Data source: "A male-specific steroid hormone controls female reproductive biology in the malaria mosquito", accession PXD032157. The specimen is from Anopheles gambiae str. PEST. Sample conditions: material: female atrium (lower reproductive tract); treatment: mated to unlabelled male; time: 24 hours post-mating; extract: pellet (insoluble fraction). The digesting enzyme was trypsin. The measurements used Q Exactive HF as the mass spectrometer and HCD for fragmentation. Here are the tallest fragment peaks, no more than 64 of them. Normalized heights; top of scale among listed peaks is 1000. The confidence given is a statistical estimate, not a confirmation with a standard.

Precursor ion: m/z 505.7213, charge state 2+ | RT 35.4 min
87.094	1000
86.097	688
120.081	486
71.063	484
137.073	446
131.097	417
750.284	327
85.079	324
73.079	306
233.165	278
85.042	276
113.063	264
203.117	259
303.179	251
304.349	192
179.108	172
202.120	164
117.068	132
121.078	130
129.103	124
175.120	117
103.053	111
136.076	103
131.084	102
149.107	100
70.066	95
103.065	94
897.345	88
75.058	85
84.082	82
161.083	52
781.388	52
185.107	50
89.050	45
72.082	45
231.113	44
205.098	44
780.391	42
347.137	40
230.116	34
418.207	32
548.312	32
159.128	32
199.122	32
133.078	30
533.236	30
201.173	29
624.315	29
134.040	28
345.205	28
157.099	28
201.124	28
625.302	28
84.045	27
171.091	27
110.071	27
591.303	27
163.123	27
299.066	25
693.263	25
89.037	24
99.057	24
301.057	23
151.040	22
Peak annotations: 84.05 [imm Q-NH3], 86.10 [imm L/I], 120.08 [imm F], 175.12 [y1], 233.17 [a2], 303.18 [y2], 347.14 [y5++], 418.21 [y3], 533.24 [y4], 693.26 [y5], 750.28 [y6], 897.35 [y7]
Top hit: LFGC[Carbamidomethyl]DDQR [0.99]
Molecular formula: C41H63N13O15S | Theoretical neutral mass: 1009.4287 Da | Matched intensity: 27% | Bonds covered: 7 of 7 | Protein's organism: Anopheles gambiae | Order taken from the database: none